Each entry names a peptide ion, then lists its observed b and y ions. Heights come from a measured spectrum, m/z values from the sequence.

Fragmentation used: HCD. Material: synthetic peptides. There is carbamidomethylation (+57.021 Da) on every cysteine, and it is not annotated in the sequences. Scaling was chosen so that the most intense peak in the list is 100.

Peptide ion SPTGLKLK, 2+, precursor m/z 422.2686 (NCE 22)
147.113 18 y1
185.092 39 b2
260.197 7 y2
286.140 8 b3
330.226 40 y6 2+
343.161 3 b4
349.216 2 b7 2+
378.753 100 y7 2+
388.292 7 y3
456.245 5 b5
501.376 5 y4
558.397 39 y5
584.340 7 b6
659.445 77 y6
697.424 16 b7
756.498 4 y7

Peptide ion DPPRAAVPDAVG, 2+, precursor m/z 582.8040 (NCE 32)
175.108 25 y2
213.087 41 b2
354.195 9 b7 2+
402.722 9 b8 2+
458.225 17 y5
460.235 15 b9 2+
495.754 38 b10 2+
545.288 4 b11 2+
557.293 2 y6
608.315 8 b6
707.383 86 b7
804.436 40 b8
919.463 53 b9
952.521 7 y10
990.500 100 b10

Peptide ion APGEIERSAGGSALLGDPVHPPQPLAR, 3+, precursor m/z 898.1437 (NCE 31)
169.097 2 b2
175.119 7 y1
226.119 2 b3
341.206 2 y6 2+
355.161 2 b4
389.732 28 y7 2+
456.293 6 y4
458.262 25 y8 2+
556.322 36 y10 2+
592.289 10 b13 2+
613.836 2 y11 2+
642.346 3 y12 2+
648.831 8 b14 2+
681.404 11 y6
698.888 3 y13 2+
705.373 2 b15 2+
753.389 2 b7
778.457 100 y7
791.397 11 b17 2+
839.923 2 b18 2+
840.421 2 b8
911.458 2 b9
915.516 13 y8
957.987 25 b20 2+
1014.584 4 y9
1111.637 14 y10
1119.069 3 b23 2+
1183.570 5 b13
1283.686 7 y12
1296.654 5 b14
1409.738 3 b15
1466.760 2 b16
1581.787 26 b17
1777.908 7 b19

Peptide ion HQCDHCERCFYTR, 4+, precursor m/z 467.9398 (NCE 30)
175.119 29 y1
266.125 14 b2
276.167 15 y2
339.624 11 b5 2+
439.230 22 y3
443.526 36 y9 3+
451.719 12 y6 2+
516.240 22 y7 2+
535.211 9 y11 3+
541.182 21 b4
577.898 6 y12 3+
586.298 15 y4
596.255 100 y8 2+
664.785 25 y9 2+
722.298 5 y10 2+
746.329 6 y5

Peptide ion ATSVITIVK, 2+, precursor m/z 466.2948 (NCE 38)
147.113 79 y1
173.092 59 b2
246.181 100 y2
260.124 2 b3
359.193 2 b4
359.265 36 y3
460.313 86 y4
573.397 86 y5
672.465 29 y6
759.497 43 y7
860.545 4 y8

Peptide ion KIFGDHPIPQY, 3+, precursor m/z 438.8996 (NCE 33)
182.081 88 y1
242.186 9 b2
349.685 21 b6 2+
389.255 3 b3
398.211 21 b7 2+
454.753 46 b8 2+
503.279 2 b9 2+
561.303 8 b5
567.309 3 b10 2+
698.362 100 b6
795.415 9 b7
908.499 26 b8

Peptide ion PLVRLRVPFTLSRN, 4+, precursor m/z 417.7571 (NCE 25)
133.061 1 y1
188.601 2 y3 2+
211.144 2 b2
233.660 1 b4 2+
245.143 8 y4 2+
278.861 5 b7 3+
289.162 4 y2
295.666 2 y5 2+
311.212 16 b8 3+
360.234 20 b9 3+
368.253 5 b6 2+
376.194 100 y3
393.917 19 b10 3+
431.612 1 b11 3+
466.314 4 b4
486.628 30 y12 3+
489.278 61 y4
512.656 2 b13 3+
524.323 83 y13 3+
539.848 87 b9 2+
590.372 75 b10 2+
601.854 1 y10 2+
646.914 4 b11 2+
737.394 1 y6

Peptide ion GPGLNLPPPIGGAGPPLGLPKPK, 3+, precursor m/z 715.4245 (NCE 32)
147.113 3 y1
155.081 15 b2
212.103 18 b3
244.166 36 y2
325.187 34 b4
372.261 3 y3
376.755 1 y7 2+
425.281 9 y8 2+
439.230 7 b5
469.313 38 y4
473.808 72 y9 2+
502.319 13 y10 2+
537.837 3 y11 2+
552.314 31 b6
566.348 3 y12 2+
582.397 4 y5
594.859 6 y13 2+
639.419 20 y6
649.367 31 b7
651.401 2 y14 2+
699.927 11 y15 2+
746.420 10 b8
748.453 43 y16 2+
752.503 7 y7
796.980 100 y17 2+
843.472 2 b9
849.556 41 y8
853.522 5 y18 2+
910.543 2 y19 2+
946.608 27 y9
956.556 6 b10
995.596 1 y21 2+
999.580 1 b22 2+
1003.630 17 y10
1013.578 3 b11
1070.599 5 b12
1074.667 3 y11
1131.688 4 y12
1141.636 4 b13
1188.710 19 y13
1198.658 14 b14
1301.794 3 y14
1398.847 7 y15
1495.900 5 y16
1592.952 1 y17

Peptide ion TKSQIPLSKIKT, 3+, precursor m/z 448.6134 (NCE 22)
120.066 11 y1
223.124 2 b4 2+
230.150 25 b2
248.160 4 y2
279.666 8 b5 2+
288.689 3 y5 2+
317.182 2 b3
328.192 17 b6 2+
361.245 2 y3
393.758 75 y7 2+
445.241 36 b4
450.300 6 y8 2+
489.340 4 y4
492.298 1 b9 2+
514.329 3 y9 2+
548.840 11 b10 2+
557.845 100 y10 2+
576.372 27 y5
612.887 17 b11 2+
621.893 18 y11 2+
655.377 3 b6
689.456 11 y6
786.508 58 y7
855.493 1 b8
899.592 3 y8
1096.672 1 b10

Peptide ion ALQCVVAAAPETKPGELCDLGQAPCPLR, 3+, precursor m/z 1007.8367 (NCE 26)
175.119 7 y1
185.128 4 b2
313.187 14 b3
385.256 4 y3
473.218 13 b4
572.286 21 b5
642.339 19 y5
671.354 15 b6
700.345 5 y12 2+
713.376 9 y6
742.392 13 b7
813.429 12 b8
841.435 4 y7
841.903 8 y15 2+
884.466 17 b9
898.456 11 y8
905.951 4 y16 2+
956.474 10 y17 2+
1011.540 10 y9
1069.522 100 y19 2+
1105.041 50 y20 2+
1126.567 5 y10
1140.559 51 y21 2+
1176.078 66 y22 2+
1190.585 4 b23 2+
1225.612 54 y23 2+
1275.146 14 y24 2+
1286.598 7 y11
1355.161 16 y25 2+
1399.682 5 y12
1682.799 18 y15

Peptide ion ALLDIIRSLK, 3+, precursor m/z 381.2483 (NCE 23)
147.113 3 y1
185.128 9 b2
260.197 1 y2
298.213 1 b3
308.711 1 y5 2+
347.229 1 y3
365.253 9 y6 2+
413.239 1 b4
422.766 17 y7 2+
479.308 100 y8 2+
503.330 2 y4
535.850 15 y9 2+
616.414 5 y5
729.498 4 y6
844.525 6 y7
957.609 1 y8

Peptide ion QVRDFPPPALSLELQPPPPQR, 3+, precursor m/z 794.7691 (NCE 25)
175.119 4 y1
228.134 1 b2
297.672 2 y5 2+
346.198 32 y6 2+
372.195 2 b6 2+
400.230 2 y3
420.722 3 b7 2+
497.283 5 y4
504.767 8 b9 2+
561.309 6 b10 2+
594.336 14 y5
604.825 14 b11 2+
646.331 7 b5
661.367 3 b12 2+
691.389 100 y6
725.888 33 b13 2+
743.383 5 b6
782.430 11 b14 2+
819.447 13 y7
846.459 9 b15 2+
932.531 6 y8
1061.574 26 y9
1121.610 5 b10
1208.642 3 b11
1321.726 3 b12
1691.911 6 b15

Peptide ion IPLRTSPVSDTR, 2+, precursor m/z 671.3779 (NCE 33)
175.119 13 y1
211.144 2 b2
276.167 100 y2
324.228 1 b3
391.194 1 y3
478.226 1 y4
480.329 2 b4
509.767 1 y9 2+
533.798 1 b10 2+
566.309 1 y10 2+
577.294 1 y5
581.377 1 b5
584.322 1 b11 2+
614.836 2 y11 2+
668.409 1 b6
674.347 2 y6
761.379 2 y7
862.427 4 y8
864.530 1 b8
951.562 1 b9
1018.528 1 y9
1066.589 41 b10
1131.612 1 y10
1167.637 1 b11

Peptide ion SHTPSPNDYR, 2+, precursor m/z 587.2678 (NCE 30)
175.119 2 y1
225.098 76 b2
326.146 49 b3
332.656 1 y5 2+
338.182 38 y2
424.698 1 y7 2+
475.222 3 y8 2+
510.231 1 b5
543.752 1 y9 2+
664.305 4 y5
751.337 3 y6
836.353 3 b8
848.390 100 y7
949.437 33 y8